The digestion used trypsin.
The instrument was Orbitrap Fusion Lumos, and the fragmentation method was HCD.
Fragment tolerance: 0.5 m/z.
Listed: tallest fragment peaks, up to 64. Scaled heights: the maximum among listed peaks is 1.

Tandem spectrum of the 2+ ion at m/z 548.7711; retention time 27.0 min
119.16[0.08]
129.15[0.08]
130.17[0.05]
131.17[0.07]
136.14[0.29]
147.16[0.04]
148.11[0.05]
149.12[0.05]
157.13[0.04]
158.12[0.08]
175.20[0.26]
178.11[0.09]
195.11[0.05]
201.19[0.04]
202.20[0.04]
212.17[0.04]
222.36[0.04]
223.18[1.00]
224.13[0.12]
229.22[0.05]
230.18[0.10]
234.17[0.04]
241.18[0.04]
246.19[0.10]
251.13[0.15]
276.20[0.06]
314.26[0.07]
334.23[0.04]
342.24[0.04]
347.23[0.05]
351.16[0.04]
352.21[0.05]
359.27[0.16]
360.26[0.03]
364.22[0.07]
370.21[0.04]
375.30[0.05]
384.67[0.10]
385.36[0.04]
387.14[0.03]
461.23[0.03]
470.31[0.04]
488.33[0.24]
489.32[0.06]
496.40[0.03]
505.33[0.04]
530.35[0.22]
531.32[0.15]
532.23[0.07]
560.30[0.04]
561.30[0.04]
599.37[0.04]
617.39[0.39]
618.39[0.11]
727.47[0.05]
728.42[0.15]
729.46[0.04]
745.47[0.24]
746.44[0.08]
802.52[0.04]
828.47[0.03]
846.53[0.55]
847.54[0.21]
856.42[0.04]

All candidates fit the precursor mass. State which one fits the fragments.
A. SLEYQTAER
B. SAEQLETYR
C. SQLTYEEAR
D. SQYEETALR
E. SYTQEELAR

E (SYTQEELAR).

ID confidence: 0.99
Explained peaks: 136.14 = Imm-Y, 157.13 = y1-H2O+, 158.12 = y1-NH3+, 175.20 = y1+, 223.18 = a2+, 229.22 = y2-NH3+, 246.19 = y2+, 251.13 = b2+, 334.23 = b3-H2O+, 342.24 = y3-NH3+, 352.21 = b3+, 359.27 = y3+, 360.26 = y3+ 13C, 470.31 = y4-H2O+, 488.33 = y4+, 489.32 = y4+ 13C, 505.33 = y8++, 599.37 = y5-H2O+, 617.39 = y5+, 618.39 = y5+ 13C, 727.47 = y6-H2O+, 728.42 = y6-NH3+, 729.46 = y6-NH3+ 13C, 745.47 = y6+, 746.44 = y6+ 13C, 828.47 = y7-H2O+, 846.53 = y7+, 847.54 = y7+ 13C